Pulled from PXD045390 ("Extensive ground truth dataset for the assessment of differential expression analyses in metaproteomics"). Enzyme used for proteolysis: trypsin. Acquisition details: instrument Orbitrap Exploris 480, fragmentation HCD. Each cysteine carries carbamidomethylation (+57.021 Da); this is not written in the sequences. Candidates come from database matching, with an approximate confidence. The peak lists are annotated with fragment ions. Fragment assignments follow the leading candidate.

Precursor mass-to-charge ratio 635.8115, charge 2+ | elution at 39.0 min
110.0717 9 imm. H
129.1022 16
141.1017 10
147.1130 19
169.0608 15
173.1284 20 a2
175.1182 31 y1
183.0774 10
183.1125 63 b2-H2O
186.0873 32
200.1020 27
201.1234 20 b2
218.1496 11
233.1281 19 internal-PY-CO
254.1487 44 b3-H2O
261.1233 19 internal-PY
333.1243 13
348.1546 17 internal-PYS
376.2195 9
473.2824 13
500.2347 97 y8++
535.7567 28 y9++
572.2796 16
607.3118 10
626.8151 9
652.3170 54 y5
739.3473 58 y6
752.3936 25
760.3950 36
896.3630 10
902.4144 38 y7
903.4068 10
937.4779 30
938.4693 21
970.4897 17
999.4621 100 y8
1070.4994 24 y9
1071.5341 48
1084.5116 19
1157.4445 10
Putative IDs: {"VTAPYSPQHDR": 0.99}
Molecular formula: C55H83N17O18; Theoretical neutral mass: 1269.6102 Da; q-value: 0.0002; Measured neutral mass: 1269.608 Da
Likely interfering peptide: GQM[Oxidation]GQVNYSAAK (2+, m/z 635.29): y1 147.11, b2 186.09, y2 218.15, b3 333.12, y4 376.22, y7 752.39, y9 937.48, y10 1084.51